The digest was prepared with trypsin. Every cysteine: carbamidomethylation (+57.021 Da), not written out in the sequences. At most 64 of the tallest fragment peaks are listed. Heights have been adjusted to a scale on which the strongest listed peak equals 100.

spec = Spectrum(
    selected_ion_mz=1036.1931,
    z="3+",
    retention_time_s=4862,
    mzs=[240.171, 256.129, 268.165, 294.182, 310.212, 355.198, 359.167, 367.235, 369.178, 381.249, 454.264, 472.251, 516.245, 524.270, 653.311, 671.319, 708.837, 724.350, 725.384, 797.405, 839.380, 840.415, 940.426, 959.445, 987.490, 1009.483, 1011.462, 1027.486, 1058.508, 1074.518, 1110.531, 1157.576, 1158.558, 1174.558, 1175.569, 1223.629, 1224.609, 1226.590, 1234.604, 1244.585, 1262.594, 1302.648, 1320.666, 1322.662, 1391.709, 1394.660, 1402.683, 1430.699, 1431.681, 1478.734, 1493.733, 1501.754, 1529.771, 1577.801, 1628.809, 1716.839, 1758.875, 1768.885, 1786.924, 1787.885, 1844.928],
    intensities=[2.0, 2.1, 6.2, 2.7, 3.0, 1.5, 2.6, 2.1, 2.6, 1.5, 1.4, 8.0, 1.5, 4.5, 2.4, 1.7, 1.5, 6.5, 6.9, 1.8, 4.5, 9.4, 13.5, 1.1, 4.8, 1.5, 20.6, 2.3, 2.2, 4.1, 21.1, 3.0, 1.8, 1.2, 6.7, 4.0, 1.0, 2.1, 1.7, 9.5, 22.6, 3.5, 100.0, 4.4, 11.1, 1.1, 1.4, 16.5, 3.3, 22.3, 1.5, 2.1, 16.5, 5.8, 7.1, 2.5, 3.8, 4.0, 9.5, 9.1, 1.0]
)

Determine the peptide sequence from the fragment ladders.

A precursor at m/z 1036.1931 with charge 3+ means a neutral mass of 3105.557 Da.

y fragments, read from the C-terminus, starting with one water and one proton (19.018):
y2 294.182: +275.164 = perhaps F + K (order unknown)
y4 524.270: +230.088 = perhaps E + T (order unknown)
y5 653.311: +129.041 = E
y6 724.350: +71.039 = A
y7 839.380: +115.030 = D
y8 940.426: +101.046 = T
y9 1011.462: +71.036 = A
y10 1110.531: +99.069 = V
y11 1223.629: +113.098 = L/I
y12 1320.666: +97.037 = P
y13 1391.709: +71.043 = A
y14 1478.734: +87.025 = S
y15 1577.801: +99.067 = V
The gap from the last y ion to the whole peptide (MH+) is 1528.76, which corresponds to an unassigned stretch

Series: b; read from: N-terminus; start: a proton (1.007):
b 359.167: +358.160 = an unassigned stretch
b 472.251: +113.084 = L/I
b 725.384: +253.133 = an unassigned stretch
b 840.415: +115.031 = D
b 987.490: +147.075 = F
b 1074.518: +87.028 = S
b 1175.569: +101.051 = T
b 1262.594: +87.025 = S
b 1430.699: +168.105 = perhaps A + P (order unknown)
b 1529.771: +99.072 = V

Together the steps give <gap 358.160>L<gap 253.133>DFSTS<gap 168.105>VVSAPLVATDAE<gap 230.088><gap 275.164>, with each open stretch written as its mass. Each L may be isoleucine.

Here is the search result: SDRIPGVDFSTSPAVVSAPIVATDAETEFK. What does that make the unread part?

SDR accounts for the 358.160 gap (calc. 358.160).
PGV accounts for the 253.133 gap (calc. 253.143).
PA accounts for the 168.105 gap (calc. 168.090).
TE accounts for the 230.088 gap (calc. 230.090).
FK accounts for the 275.164 gap (calc. 275.163).
Calculated mass 3105.551 Da; observed 3105.557 Da.

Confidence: high, 99%
Assigned peaks:
294.18,y2
524.27,y4
653.31,y5
724.35,y6
839.38,y7
940.43,y8
1011.46,y9
1110.53,y10
1223.63,y11
1320.67,y12
1391.71,y13
1478.73,y14
1577.80,y15
359.17,b3
472.25,b4
725.38,b7
840.42,b8
987.49,b9
1074.52,b10
1175.57,b11
1262.59,b12
1430.70,b14
1529.77,b15
1628.81,b16
1302.65,y12-H2O
1501.75,y29-NH3(2+)
1158.56,b11-NH3
1244.59,b12-H2O
671.32,b13-H2O(2+)
1768.89,b18-H2O
1234.60,a12
256.13,internal SPA
268.17,internal IPG
310.21,internal PIV
355.20,internal SPAV
367.24,internal IPGV
369.18,internal PGVD
381.25,internal APIV
454.26,internal PAVVS
516.25,internal PGVDF